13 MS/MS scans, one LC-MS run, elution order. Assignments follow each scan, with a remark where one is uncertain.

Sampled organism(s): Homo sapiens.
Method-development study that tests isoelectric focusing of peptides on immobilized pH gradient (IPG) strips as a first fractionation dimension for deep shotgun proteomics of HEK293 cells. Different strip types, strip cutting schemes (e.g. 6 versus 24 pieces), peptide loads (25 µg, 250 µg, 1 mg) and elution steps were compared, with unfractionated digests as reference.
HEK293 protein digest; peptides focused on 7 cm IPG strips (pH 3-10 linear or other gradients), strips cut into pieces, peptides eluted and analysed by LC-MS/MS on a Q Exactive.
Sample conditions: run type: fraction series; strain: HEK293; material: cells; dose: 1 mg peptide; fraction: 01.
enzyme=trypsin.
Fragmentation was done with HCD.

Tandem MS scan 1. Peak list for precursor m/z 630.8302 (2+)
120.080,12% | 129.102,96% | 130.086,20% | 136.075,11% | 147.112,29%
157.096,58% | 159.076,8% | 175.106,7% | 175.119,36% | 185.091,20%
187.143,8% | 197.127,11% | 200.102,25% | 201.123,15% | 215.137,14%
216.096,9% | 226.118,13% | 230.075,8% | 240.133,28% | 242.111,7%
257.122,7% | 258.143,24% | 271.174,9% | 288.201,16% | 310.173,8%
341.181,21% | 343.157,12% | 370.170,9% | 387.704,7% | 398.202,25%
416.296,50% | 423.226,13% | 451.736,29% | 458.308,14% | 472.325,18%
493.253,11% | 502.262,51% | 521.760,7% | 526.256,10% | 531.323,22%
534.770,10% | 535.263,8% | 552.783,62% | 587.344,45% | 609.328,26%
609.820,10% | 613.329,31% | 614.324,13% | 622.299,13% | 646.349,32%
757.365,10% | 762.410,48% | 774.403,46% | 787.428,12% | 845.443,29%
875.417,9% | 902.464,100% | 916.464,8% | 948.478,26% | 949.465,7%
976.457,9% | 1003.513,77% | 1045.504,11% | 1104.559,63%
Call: [Carbamyl]-ITTGAQDDLRK, 0.99
PTMs: carbamylation on the N-terminus
Error: -0.9 ppm
Matched intensity: 62%
Neutral mass: 1259.646 Da
Ions assigned: 129.102 = a1; 130.086 = y1-NH3; 147.112 = y1; 157.096 = b1; 159.076 = int(TG); 200.102 = int(AQ); 240.133 = b2-H2O; 257.122 = int(GAQ); 258.143 = b2; 341.181 = b3-H2O; 387.704 = y6++; 398.202 = b4-H2O; 416.296 = y3; 423.226 = y7++; 451.736 = y8++; 493.253 = y9-H2O++; 502.262 = y9++; 531.323 = y4; 552.783 = y10++; 646.349 = y5; 774.403 = y6; 845.443 = y7; 902.464 = y8; 1003.513 = y9; 1104.559 = y10

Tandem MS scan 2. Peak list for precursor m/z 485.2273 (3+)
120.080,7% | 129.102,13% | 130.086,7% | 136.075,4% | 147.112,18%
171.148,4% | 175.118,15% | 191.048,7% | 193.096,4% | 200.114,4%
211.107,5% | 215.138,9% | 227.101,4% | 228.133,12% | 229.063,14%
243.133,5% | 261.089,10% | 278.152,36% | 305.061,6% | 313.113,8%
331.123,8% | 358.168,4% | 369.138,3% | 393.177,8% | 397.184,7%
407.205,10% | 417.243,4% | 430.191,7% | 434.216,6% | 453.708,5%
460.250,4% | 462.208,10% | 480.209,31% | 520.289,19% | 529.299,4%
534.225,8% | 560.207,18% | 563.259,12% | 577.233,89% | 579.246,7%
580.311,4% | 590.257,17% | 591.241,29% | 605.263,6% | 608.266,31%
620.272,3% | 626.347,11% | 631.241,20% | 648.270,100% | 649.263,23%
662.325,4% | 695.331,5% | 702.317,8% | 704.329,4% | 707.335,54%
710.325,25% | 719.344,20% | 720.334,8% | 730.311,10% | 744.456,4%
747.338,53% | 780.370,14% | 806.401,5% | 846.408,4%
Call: [Carbamyl]-RFDDAVVQSDMK, 0.99
PTMs: carbamylation on the N-terminus
Error: -4.6 ppm
Matched intensity: 68%
Neutral mass: 1452.660 Da
Ions assigned: 120.080 = imm(F); 129.102 = y1-H2O; 130.086 = y1-NH3; 147.112 = y1; 200.114 = b1; 228.133 = int(VQ); 278.152 = y2; 313.113 = int(QSD-H2O); 331.123 = int(QSD); 393.177 = y3; 430.191 = int(VQSD); 434.216 = a3; 462.208 = b3; 480.209 = y4; 560.207 = b4-NH3; 577.233 = b4; 590.257 = y5-H2O; 591.241 = y5-NH3; 608.266 = y5; 620.272 = a5; 631.241 = b5-NH3; 648.270 = b5; 707.335 = y6; 719.344 = a6; 730.311 = b6-NH3; 747.338 = b6; 806.401 = y7; 846.408 = b7

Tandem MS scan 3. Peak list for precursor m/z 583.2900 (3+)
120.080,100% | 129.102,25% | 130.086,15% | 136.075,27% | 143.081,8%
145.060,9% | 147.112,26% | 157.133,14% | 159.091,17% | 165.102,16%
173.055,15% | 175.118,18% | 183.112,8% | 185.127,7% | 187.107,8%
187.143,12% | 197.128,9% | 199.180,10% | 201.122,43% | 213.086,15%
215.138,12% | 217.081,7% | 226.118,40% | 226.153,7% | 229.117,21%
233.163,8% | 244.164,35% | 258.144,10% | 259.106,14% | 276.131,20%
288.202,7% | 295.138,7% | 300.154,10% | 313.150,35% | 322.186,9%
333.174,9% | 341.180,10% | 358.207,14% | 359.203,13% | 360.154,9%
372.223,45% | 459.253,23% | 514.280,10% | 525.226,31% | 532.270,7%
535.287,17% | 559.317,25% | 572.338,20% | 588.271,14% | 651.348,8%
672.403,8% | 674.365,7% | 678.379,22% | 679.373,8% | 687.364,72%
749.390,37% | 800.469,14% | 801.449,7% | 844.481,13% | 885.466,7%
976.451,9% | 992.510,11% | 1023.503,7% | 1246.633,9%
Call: FQPQSPDFLDITNPK isolated at M+1, 0.90
PTMs: none
Matched intensity: 43%
Neutral mass: 1746.848 Da (M+1 peak)
Ions assigned: 120.080 = imm(F); 129.102 = y1-H2O; 130.086 = y1-NH3; 147.112 = y1; 226.153 = y2-H2O; 244.164 = y2; 259.106 = b2-NH3; 276.131 = b2; 295.138 = int(PQS-H2O); 313.150 = int(PQS); 341.180 = y3-NH3; 358.207 = y3; 360.154 = int(PDF); 459.253 = y4; 525.226 = int(PQSPD); 572.338 = y5; 588.271 = b5; 687.364 = y6; 1246.633 = y11

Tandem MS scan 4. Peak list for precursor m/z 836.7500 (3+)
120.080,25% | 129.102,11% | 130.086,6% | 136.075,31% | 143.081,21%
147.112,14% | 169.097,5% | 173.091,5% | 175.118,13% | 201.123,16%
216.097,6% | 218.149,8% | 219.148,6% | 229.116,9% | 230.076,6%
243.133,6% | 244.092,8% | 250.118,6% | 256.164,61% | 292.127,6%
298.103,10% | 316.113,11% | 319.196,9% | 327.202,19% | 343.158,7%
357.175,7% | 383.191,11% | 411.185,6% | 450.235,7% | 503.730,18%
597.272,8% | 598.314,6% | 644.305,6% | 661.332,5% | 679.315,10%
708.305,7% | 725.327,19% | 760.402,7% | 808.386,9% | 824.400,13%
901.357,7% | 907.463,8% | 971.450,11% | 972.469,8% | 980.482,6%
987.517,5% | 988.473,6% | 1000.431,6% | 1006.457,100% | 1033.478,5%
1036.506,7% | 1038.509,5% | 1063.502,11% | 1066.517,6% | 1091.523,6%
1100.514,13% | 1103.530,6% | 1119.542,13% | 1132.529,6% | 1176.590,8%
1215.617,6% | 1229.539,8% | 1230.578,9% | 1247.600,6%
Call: [Carbamyl]-VLAPASTLQSSYQIPTENSMTAR, 0.90
PTMs: carbamylation on the N-terminus
Error: -1.8 ppm
Matched intensity: 48%
Neutral mass: 2507.228 Da
Ions assigned: 136.075 = imm(Y); 143.081 = b1; 169.097 = int(AP); 173.091 = int(TA); 175.118 = y1; 216.097 = int(QS); 244.092 = int(EN); 256.164 = b2; 292.127 = int(YQ); 327.202 = b3; 357.175 = int(PAST); 503.730 = y9++; 598.314 = int(PASTLQ); 679.315 = y6; 1006.457 = y9; 1091.523 = y20++; 1119.542 = y10; 1230.578 = y11-NH3; 1247.600 = y11

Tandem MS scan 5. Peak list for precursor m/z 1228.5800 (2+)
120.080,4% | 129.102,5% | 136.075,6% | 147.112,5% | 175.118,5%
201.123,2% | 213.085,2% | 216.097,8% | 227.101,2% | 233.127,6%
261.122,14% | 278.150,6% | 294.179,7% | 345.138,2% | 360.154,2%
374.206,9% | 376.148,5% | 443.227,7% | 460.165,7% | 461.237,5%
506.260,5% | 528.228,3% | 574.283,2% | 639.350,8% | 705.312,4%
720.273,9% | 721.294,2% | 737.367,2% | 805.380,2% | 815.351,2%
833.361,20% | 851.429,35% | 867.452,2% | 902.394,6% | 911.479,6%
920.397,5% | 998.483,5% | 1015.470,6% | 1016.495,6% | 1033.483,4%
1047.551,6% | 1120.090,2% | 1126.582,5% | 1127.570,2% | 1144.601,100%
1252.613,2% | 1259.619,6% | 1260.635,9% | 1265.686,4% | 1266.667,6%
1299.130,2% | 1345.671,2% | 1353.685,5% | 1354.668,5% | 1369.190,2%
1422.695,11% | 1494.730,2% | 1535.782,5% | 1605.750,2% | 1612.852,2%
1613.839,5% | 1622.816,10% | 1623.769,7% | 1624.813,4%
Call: SQEDPYLSIYDPPVPDFTIMK isolated at M+1, 0.90
PTMs: none
Matched intensity: 75%
Neutral mass: 2455.145 Da (M+1 peak)
Ions assigned: 120.080 = imm(F); 129.102 = y1-H2O; 136.075 = imm(Y); 147.112 = y1; 201.123 = int(LS); 213.085 = int(DP); 216.097 = b2; 261.122 = y2-NH3; 278.150 = y2; 294.179 = int(PPV); 345.138 = b3; 360.154 = int(PDF); 374.206 = y3-NH3; 376.148 = int(DPY); 460.165 = b4; 461.237 = int(PYLS); 506.260 = int(PPVPD); 574.283 = int(PDFTI); 639.350 = y5; 720.273 = b6; 815.351 = b7-H2O; 833.361 = b7; 851.429 = y7; 902.394 = b8-H2O; 920.397 = b8; 1015.470 = b9-H2O; 1033.483 = b9; 1047.551 = y9; 1126.582 = y10-H2O; 1127.570 = y10-NH3; 1144.601 = y10; 1259.619 = y11; 1422.695 = y12; 1535.782 = y13; 1622.816 = y14

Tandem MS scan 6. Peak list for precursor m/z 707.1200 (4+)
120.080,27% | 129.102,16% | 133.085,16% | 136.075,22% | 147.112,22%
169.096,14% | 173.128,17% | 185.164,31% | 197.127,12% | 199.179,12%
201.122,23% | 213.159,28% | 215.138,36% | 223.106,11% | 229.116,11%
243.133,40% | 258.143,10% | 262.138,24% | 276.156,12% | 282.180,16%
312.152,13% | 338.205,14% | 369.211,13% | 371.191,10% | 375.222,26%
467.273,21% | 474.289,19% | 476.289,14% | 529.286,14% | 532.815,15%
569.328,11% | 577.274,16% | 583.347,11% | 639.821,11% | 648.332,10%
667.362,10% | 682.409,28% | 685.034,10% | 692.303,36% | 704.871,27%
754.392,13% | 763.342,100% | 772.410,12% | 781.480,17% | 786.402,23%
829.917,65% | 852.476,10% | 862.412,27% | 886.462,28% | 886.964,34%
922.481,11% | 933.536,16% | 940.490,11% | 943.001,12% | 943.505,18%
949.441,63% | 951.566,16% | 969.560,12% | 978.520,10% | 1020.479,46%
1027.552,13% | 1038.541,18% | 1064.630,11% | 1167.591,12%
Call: ELLESISPALLSYLQEHAQEVVLDK isolated at M+1, 0.90
PTMs: none
Matched intensity: 43%
Neutral mass: 2824.451 Da (M+1 peak)
Ions assigned: 129.102 = y1-H2O; 136.075 = imm(Y); 147.112 = y1; 215.138 = a2; 243.133 = b2; 262.138 = y2; 282.180 = int(PAL); 338.205 = b3-H2O; 369.211 = int(ISPA); 371.191 = int(LQE); 375.222 = y3; 474.289 = y4; 639.821 = y11-NH3++; 648.332 = y11++; 667.362 = b6-H2O; 685.034 = y18+++; 704.871 = y12++; 754.392 = b7-H2O; 772.410 = b7; 786.402 = y13++; 829.917 = y14++; 886.462 = y15++; 886.964 = y15++ isotope; 922.481 = b9-H2O; 940.490 = b9; 943.001 = y16++; 943.505 = y16++ isotope; 978.520 = y17++; 1167.591 = y10

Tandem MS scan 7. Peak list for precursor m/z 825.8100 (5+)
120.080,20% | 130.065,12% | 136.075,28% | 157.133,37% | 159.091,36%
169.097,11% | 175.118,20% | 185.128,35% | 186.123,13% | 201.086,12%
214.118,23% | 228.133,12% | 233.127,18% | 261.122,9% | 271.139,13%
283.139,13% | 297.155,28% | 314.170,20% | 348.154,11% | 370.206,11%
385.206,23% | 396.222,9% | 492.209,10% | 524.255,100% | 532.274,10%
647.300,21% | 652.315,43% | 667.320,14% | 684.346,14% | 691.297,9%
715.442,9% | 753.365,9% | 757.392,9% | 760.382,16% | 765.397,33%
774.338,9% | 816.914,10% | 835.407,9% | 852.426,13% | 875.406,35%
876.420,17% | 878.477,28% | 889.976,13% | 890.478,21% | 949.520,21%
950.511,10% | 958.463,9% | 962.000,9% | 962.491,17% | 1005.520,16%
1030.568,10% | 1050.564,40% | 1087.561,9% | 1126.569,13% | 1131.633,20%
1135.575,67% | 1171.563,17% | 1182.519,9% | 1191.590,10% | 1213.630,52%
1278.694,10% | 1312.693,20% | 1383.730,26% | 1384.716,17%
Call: ALEAFDLDPAQWGVN[Deamidated]VQPYSGSPANLAVYTALLQPHDR, 0.50; or ALEAFDLDPAQWGVNVQ[Deamidated]PYSGSPANLAVYTALLQPHDR, 0.25; or ALEAFDLDPAQWGVNVQPYSGSPANLAVYTALLQPHDR isolated at M+1, 0.20
Neutral mass: 4124.014 Da
Ions assigned, taking the likeliest candidate: 120.080 = imm(F); 136.075 = imm(Y); 157.133 = a2; 159.091 = imm(W); 169.097 = int(PA); 175.118 = y1; 185.128 = b2; 201.086 = int(EA); 228.133 = int(VQ); 233.127 = int(PY-CO); 261.122 = int(PY); 283.139 = int(PAN); 297.155 = int(PAQ); 314.170 = b3; 348.154 = int(EAF); 370.206 = int(ANLA); 385.206 = b4; 396.222 = int(PANL); 492.209 = int(PYSGS); 524.255 = y4; 532.274 = b5; 647.300 = b6; 652.315 = y5; 757.392 = y21+++; 760.382 = b7; 765.397 = y6; 875.406 = b8; 878.477 = y7; 889.976 = y16++; 890.478 = y16++ isotope; 949.520 = y8; 962.000 = y18++; 1005.520 = y19++; 1050.564 = y9; 1126.569 = y21-H2O++; 1135.575 = y21++; 1171.563 = b11; 1213.630 = y10; 1312.693 = y11; 1383.730 = y12

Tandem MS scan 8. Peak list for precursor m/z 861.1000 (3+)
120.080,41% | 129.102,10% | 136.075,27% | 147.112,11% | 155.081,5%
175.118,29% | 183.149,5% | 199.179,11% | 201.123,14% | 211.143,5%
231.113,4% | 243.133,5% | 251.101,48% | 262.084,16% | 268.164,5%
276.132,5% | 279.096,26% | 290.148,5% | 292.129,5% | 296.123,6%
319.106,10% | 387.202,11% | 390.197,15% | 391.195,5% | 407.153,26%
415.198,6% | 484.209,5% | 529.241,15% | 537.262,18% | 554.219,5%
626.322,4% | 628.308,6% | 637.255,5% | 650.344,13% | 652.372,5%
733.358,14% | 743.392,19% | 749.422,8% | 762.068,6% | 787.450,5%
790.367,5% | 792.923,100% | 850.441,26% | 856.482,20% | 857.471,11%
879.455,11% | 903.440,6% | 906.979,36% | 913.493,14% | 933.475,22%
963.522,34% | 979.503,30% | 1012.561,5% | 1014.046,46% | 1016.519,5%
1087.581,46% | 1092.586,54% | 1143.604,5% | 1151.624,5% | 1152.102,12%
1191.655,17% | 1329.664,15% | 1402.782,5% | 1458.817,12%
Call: DYQFTILDVRPALDSLSAVWDR isolated at M+1, 0.90
PTMs: none
Matched intensity: 59%
Neutral mass: 2580.278 Da (M+1 peak)
Ions assigned: 120.080 = imm(F); 136.075 = imm(Y); 175.118 = y1; 201.123 = int(SL); 251.101 = a2; 276.132 = int(QF); 279.096 = b2; 290.148 = y2; 292.129 = int(YQ); 407.153 = b3; 554.219 = b4; 626.322 = b10++; 628.308 = y5-H2O; 637.255 = b5-H2O; 733.358 = y6; 743.392 = y13++; 792.923 = y14++; 850.441 = y15++; 906.979 = y16++; 933.475 = y8; 963.522 = y17++; 1014.046 = y18++; 1087.581 = y19++; 1151.624 = y20++; 1329.664 = y12

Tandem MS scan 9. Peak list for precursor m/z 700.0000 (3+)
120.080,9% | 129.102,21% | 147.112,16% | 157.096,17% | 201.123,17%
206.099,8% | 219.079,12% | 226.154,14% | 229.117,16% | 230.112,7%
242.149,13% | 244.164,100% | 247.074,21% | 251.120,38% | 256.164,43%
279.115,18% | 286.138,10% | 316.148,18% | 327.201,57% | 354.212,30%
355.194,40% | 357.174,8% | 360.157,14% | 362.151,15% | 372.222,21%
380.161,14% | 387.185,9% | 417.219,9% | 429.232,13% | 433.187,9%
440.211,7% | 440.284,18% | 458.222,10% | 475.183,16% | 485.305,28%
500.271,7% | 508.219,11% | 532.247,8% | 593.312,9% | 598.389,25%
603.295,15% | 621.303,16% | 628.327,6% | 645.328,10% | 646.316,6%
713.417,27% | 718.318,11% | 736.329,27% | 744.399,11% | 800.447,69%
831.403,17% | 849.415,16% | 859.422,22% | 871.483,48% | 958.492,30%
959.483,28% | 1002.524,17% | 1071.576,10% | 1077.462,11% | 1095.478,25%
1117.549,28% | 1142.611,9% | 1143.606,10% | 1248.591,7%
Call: MFTAGIDLMDMASDILQPK isolated at M+1, 0.90
PTMs: none
Matched intensity: 76%
Neutral mass: 2096.978 Da (M+1 peak)
Ions assigned: 120.080 = imm(F); 129.102 = y1-H2O; 147.112 = y1; 201.123 = int(ID-CO); 219.079 = int(MD-CO); 226.154 = y2-H2O; 229.117 = int(ID); 230.112 = int(TAG); 242.149 = int(LQ); 244.164 = y2; 247.074 = int(MD); 251.120 = a2; 279.115 = b2; 286.138 = int(GID); 316.148 = int(SDI); 354.212 = y3-H2O; 355.194 = y3-NH3; 357.174 = int(AGID); 360.157 = int(DLM); 362.151 = b3-H2O; 372.222 = y3; 380.161 = b3; 387.185 = int(ASDI); 429.232 = int(SDIL); 433.187 = b4-H2O; 475.183 = int(DLMD); 485.305 = y4; 508.219 = b5; 593.312 = a6; 598.389 = y5; 603.295 = b6-H2O; 621.303 = b6; 713.417 = y6; 718.318 = b7-H2O; 736.329 = b7; 800.447 = y7; 831.403 = b8-H2O; 849.415 = b8; 859.422 = y16++; 871.483 = y8; 1002.524 = y9; 1077.462 = b10-H2O; 1095.478 = b10; 1117.549 = y10; 1248.591 = y11

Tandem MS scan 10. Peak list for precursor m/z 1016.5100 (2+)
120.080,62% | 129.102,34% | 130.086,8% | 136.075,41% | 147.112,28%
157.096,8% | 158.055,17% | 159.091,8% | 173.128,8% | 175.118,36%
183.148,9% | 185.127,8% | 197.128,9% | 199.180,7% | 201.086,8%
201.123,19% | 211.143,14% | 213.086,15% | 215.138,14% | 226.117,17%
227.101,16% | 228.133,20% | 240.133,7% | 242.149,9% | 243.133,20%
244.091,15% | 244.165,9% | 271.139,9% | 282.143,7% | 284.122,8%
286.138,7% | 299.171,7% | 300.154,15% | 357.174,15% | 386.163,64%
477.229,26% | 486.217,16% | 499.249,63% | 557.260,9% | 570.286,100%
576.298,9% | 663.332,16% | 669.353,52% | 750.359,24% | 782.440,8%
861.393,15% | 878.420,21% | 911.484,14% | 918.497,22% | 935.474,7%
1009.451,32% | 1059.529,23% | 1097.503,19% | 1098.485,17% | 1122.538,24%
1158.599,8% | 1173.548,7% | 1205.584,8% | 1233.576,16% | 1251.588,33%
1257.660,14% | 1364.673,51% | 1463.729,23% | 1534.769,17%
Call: [Acetyl]-NLDLAVLELMQSSVDNTK, 0.99
PTMs: acetylation on the N-terminus
Error: -6.9 ppm
Matched intensity: 32%
Neutral mass: 2031.005 Da
Ions assigned: 129.102 = y1-H2O; 130.086 = y1-NH3; 147.112 = y1; 242.149 = a2; 300.154 = int(DLA); 357.174 = a3; 477.229 = y4; 576.298 = y5; 663.332 = y6; 750.359 = y7; 861.393 = y8-NH3; 878.420 = y8; 1009.451 = y9; 1122.538 = y10; 1233.576 = y11-H2O; 1251.588 = y11; 1364.673 = y12; 1463.729 = y13; 1534.769 = y14

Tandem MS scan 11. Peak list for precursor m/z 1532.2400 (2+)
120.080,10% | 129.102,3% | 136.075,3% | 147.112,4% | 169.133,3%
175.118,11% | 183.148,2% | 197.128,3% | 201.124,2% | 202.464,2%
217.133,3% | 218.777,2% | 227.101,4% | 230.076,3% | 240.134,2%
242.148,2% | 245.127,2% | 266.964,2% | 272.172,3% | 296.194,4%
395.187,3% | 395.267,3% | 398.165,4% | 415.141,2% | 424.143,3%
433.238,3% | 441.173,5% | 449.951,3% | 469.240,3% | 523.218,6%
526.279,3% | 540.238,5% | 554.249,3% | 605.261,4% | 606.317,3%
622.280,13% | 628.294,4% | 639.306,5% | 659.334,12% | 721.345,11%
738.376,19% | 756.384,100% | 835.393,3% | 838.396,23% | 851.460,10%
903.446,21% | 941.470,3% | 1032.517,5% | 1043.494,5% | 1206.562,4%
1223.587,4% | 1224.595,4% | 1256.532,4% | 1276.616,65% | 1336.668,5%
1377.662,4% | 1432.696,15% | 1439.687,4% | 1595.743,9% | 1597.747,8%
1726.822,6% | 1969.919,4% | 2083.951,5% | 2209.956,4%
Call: DNNPVVVLENELMYGVPFEFPPEAQSK isolated at M+1, 0.90
PTMs: none
Matched intensity: 72%
Neutral mass: 3062.465 Da (M+1 peak)
Ions assigned: 120.080 = imm(F); 129.102 = y1-H2O; 136.075 = imm(Y); 147.112 = y1; 169.133 = int(PV-CO); 197.128 = int(PV); 217.133 = int(PF-CO); 227.101 = int(PE); 230.076 = b2; 245.127 = int(PF); 296.194 = int(PVV); 395.267 = int(PVVV); 424.143 = b4-NH3; 433.238 = y4; 441.173 = b4; 523.218 = b5-NH3; 540.238 = b5; 622.280 = b6-NH3; 639.306 = b6; 659.334 = y6; 721.345 = b7-NH3; 738.376 = b7; 756.384 = y7; 851.460 = b8; 903.446 = y8; 1206.562 = b11-NH3; 1223.587 = b11; 1224.595 = b11 isotope; 1276.616 = y11; 1336.668 = b12; 1432.696 = y13; 1726.822 = y15

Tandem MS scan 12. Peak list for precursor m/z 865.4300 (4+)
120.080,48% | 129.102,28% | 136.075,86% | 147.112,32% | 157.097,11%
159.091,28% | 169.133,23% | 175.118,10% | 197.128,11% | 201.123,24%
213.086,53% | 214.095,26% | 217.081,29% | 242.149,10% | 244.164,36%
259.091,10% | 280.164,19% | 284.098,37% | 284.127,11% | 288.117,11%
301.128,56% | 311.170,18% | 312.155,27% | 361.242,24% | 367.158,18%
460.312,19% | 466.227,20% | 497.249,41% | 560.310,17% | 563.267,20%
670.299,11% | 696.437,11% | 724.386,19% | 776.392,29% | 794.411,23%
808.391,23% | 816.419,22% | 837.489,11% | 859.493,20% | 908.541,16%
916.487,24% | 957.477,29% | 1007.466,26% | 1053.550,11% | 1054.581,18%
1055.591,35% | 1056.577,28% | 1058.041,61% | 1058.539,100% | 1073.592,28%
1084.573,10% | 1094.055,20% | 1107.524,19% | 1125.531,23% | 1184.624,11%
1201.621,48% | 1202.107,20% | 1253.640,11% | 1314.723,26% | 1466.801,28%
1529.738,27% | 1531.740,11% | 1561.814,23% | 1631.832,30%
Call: WNPVPLSYVTDAPDATVADMLQDVYHVVTLK isolated at M+1, 0.90
PTMs: none
Matched intensity: 61%
Neutral mass: 3457.691 Da (M+1 peak)
Ions assigned: 129.102 = y1-H2O; 136.075 = imm(Y); 147.112 = y1; 159.091 = imm(W); 169.133 = int(PV-CO); 197.128 = int(PV); 201.123 = int(LS); 213.086 = int(PD); 217.081 = int(TD); 242.149 = int(LQ); 284.098 = b2-NH3; 288.117 = int(TDA); 301.128 = b2; 311.170 = int(NPV); 361.242 = y3; 460.312 = y4; 497.249 = b4; 696.437 = y6; 776.392 = b7-H2O; 794.411 = b7; 816.419 = y14++; 859.493 = y7; 916.487 = y16++; 957.477 = b8; 1055.591 = y9-H2O; 1056.577 = y9-NH3; 1058.041 = y19++; 1058.539 = y19++ isotope; 1073.592 = y9; 1084.573 = y20-H2O++; 1184.624 = y10-NH3; 1314.723 = y11; 1631.832 = y14

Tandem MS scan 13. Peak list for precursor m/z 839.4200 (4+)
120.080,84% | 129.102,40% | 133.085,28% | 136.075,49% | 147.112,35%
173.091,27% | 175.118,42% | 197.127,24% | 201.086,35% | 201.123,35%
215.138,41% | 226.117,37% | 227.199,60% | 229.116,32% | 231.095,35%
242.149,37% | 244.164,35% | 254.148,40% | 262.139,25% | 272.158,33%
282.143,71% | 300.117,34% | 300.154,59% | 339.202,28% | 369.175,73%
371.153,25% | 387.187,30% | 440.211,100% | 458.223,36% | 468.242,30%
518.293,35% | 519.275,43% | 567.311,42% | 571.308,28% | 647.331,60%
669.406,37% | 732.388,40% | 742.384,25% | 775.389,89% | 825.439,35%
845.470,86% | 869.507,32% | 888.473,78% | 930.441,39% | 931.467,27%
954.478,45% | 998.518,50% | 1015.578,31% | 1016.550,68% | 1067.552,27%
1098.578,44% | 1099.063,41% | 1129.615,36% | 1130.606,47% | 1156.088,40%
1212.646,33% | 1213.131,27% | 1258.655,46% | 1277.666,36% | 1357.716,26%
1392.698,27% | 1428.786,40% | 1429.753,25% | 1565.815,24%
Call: [Carbamyl]-ASVSALTEELDSITSELHAVEIQIQELTER, 0.99
PTMs: carbamylation on the N-terminus
Error: -9.8 ppm
Matched intensity: 30%
Neutral mass: 3353.651 Da
Ions assigned: 175.118 = y1; 254.148 = int(SAL-H2O); 272.158 = int(SAL); 282.143 = int(AVE-H2O); 300.154 = int(AVE); 518.293 = y4; 647.331 = y5; 775.389 = y6; 888.473 = y7; 998.518 = y17++; 1098.578 = y19++; 1129.615 = y9; 1156.088 = y20++; 1212.646 = y21++; 1258.655 = y10; 1357.716 = y11; 1565.815 = y13